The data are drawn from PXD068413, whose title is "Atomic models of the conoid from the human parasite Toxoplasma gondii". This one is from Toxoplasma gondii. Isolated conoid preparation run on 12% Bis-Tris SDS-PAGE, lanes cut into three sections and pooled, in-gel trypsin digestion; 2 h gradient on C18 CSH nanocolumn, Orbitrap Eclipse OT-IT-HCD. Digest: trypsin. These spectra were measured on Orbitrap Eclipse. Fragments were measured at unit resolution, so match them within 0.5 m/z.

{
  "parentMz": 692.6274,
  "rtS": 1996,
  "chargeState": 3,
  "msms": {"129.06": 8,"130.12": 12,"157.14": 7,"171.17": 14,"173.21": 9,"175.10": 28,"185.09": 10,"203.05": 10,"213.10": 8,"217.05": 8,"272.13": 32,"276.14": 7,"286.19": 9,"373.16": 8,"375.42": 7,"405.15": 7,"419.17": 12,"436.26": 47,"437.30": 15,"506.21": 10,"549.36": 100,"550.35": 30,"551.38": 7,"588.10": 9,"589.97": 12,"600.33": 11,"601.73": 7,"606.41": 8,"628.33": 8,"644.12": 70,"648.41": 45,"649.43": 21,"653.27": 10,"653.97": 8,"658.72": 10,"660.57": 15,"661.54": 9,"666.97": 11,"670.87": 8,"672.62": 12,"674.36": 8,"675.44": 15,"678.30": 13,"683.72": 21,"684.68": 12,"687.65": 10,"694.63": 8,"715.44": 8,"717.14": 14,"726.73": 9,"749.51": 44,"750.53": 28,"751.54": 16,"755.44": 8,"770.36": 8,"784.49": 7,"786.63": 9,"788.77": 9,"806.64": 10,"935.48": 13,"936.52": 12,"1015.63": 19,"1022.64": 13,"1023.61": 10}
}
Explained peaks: y2 276.14 | y3 436.26 | y4 549.36 | y5 648.41 | y6 749.51 | y6++ 375.42 | y8 935.48 | y9 1022.64 | b2 203.05 | b5 506.21 | y1-H2O 157.14 | b2-H2O 185.09 | b3-H2O 272.13 | b4-H2O 373.16 | b16-H2O++ 755.44 | y1 or a2 175.10 | y3 M+1 437.30 | y4 M+1 550.35 | y5 M+1 649.43 | y9 M+1 1023.61
Putative peptide: DSSTDTTDSGSSGETVIC[Carbamidomethyl]TR 99%
Backbone bonds with an ion: 9 of 19 | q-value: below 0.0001 | Protein: Uncharacterized protein (TGME49_320030, A0A125YRH1) | Position in protein: 26-45 | Taxon: Toxoplasma gondii | Residues the ladder does not order: D1-S2, S3-D5, T6-S11, G13-E14, T19-R20